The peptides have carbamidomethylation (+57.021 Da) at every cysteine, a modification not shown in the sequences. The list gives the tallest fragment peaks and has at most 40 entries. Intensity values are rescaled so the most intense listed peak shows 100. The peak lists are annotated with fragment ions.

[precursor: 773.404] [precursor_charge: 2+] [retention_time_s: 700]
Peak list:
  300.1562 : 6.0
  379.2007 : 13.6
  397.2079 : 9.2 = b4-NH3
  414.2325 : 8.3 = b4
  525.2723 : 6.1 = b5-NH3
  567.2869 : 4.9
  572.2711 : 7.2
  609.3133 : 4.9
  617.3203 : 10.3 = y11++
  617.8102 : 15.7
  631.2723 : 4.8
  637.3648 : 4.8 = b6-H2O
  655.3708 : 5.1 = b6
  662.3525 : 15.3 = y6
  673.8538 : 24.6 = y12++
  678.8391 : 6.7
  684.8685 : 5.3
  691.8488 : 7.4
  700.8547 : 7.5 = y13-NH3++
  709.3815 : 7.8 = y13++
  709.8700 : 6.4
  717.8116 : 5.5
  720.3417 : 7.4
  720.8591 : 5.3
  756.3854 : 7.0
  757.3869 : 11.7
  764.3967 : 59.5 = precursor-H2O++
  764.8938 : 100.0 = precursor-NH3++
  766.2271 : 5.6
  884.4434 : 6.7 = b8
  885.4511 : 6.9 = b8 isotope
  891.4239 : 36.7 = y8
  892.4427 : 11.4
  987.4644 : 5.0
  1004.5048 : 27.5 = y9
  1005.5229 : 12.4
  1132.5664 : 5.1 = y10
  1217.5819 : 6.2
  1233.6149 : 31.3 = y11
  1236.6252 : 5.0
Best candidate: QAITQLNDRNGTSK [firm, 99%]
Modifications: none | Chemical formula: C62H108N22O24 | Monoisotopic mass: 1544.7907 Da | Cleavages seen: 7 of 13 | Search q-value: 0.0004 | Measured neutral mass: 1544.793 Da

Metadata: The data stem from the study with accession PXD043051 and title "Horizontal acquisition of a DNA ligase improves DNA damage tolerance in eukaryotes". Taxonomy: Adineta vaga. Experimental condition: material: whole animal soluble protein extract. Proteins were proteolysed with trypsin. Instrument of acquisition: timsTOF Pro.